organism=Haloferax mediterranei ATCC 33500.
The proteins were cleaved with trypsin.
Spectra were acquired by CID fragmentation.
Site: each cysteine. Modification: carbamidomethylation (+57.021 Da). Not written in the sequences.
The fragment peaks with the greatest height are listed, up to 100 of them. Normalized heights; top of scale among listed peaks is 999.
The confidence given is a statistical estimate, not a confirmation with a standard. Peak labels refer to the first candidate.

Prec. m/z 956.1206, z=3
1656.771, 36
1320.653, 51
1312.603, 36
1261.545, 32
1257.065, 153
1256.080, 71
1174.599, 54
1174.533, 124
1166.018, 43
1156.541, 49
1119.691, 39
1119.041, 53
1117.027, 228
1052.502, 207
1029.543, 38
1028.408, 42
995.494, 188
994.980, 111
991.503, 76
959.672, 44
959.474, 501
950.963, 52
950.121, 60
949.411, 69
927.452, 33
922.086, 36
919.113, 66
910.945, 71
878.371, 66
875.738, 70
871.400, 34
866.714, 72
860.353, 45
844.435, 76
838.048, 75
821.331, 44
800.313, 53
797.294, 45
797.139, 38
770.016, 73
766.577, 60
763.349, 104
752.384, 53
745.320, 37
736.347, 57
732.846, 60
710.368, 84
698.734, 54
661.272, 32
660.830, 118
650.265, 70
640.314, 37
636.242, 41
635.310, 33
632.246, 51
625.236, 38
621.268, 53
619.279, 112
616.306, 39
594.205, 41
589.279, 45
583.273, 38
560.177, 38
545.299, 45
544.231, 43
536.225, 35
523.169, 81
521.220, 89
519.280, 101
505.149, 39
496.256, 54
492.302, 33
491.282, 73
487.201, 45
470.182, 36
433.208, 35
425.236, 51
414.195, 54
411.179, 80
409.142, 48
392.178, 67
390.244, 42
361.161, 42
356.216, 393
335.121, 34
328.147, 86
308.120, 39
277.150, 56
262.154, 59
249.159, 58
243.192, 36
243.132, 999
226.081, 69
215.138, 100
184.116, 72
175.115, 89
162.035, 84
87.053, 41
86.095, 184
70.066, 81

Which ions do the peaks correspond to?
262.154,y2
619.279,y5
844.435,y7
991.503,y8
496.256,y8^2
1320.653,y11
660.830,y11^2
710.368,y12^2
910.945,y16^2
959.474,y17^2
994.980,y18^2
1052.502,y19^2
1117.027,y20^2
1174.533,y21^2
1256.080,y22^2
1312.603,y23^2
243.132,b2
356.216,b3
519.280,b4
763.349,b6
878.371,b7
949.411,b8
950.963,y17-NH3^2
1166.018,y21-NH3^2
616.306,b5-H2O
860.353,b7-H2O
215.138,a2
491.282,a4
950.121,precursor-H2O^3
392.178,internal-IYD
521.220,internal-EIYD
523.169,internal-YDED
70.066,P immonium
86.095,L/I immonium

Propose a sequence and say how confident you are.
LEIYDEDAPTENGVSLEFPKPMESR
Chance of being right: 0.99

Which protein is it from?
Dimethylsulfoxide reductase (dmsA, I3R6N8), residues 652 to 676 (not unique: other genes encoding it, 1).

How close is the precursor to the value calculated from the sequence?
The calculated m/z equals 956.1199; accordingly, the error equals +0.7 ppm.

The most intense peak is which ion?
m/z 243.132 is identified as b2, representing the first 2 residues (LE), charge 1+.

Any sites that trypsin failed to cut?
No missed sites.